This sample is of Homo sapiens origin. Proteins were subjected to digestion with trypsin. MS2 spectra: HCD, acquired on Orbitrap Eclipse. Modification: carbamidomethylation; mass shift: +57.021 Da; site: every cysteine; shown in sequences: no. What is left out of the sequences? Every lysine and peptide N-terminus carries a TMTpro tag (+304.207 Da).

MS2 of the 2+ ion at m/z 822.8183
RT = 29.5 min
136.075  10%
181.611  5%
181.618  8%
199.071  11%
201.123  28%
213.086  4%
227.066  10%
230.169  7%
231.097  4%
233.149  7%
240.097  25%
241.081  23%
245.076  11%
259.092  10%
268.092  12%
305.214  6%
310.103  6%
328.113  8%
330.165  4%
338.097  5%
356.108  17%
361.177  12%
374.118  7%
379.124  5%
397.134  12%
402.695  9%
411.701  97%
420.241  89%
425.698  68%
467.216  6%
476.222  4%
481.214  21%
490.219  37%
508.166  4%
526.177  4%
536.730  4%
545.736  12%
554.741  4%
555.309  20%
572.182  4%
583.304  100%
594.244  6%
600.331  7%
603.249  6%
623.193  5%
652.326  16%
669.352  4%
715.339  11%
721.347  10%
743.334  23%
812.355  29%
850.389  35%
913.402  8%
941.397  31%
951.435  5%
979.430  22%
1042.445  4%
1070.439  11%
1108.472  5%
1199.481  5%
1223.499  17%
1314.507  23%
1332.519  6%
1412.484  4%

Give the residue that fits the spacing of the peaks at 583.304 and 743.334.
Observed difference: 160.030. Matching residue: cysteine (C) with carbamidomethylation. Residue mass: 160.031.

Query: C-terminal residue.
Threonine, i.e. T.

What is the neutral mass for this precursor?
1643.622 Da, the result of (m/z minus 1.00728) times 2.

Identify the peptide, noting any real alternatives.
DYCS(ph)EEEDIT
ID confidence: confident, 99%

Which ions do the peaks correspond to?
- 136.075: imm. Y
- 233.149: y2
- 305.214: whole tag
- 330.165: y3-H2O
- 356.108: internal EED-H2O
- 374.118: internal EED
- 420.241: b1
- 555.309: a2
- 583.304: b2
- 715.339: a3
- 743.334: b3
- 812.355: b4-H3PO4
- 941.397: b5-H3PO4
- 1070.439: b6-H3PO4
- 1199.481: b7-H3PO4
- 1314.507: b8-H3PO4
- 1412.484: b8